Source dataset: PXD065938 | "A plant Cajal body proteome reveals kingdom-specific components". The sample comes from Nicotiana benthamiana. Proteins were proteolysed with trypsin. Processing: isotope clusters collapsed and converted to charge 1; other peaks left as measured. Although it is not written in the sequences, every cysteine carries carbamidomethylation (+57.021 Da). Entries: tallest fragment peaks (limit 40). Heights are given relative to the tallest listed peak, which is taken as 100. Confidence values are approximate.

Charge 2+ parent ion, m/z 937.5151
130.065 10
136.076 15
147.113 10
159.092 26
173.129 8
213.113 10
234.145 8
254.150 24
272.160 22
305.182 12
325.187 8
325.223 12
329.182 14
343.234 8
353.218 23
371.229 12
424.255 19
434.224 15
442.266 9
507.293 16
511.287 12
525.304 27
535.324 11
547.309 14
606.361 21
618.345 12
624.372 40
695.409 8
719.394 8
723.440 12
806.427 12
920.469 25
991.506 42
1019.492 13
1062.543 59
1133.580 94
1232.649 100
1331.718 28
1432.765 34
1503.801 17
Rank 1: LGTVATVVAAANSTALEASK [firm]
Chemical formula: C80H140N22O29
Share of listed intensity explained: 80%
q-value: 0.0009
Fragment ions: y1 147.11, y2 234.15, y3 305.18, y4 434.22, y5 547.31, y6 618.35, y7 719.39, y8 806.43, y9 920.47, y10 991.51, y11 1062.54, y12 1133.58, y13 1232.65, y14 1331.72, y15 1432.77, y16 1503.80, b3 272.16, b4 371.23, b5 442.27, b3-H2O 254.15, b4-H2O 353.22, b5-H2O 424.26, b6-H2O 525.30, b7-H2O 624.37, b8-H2O 723.44, a4 343.23, internal-GTVA 329.18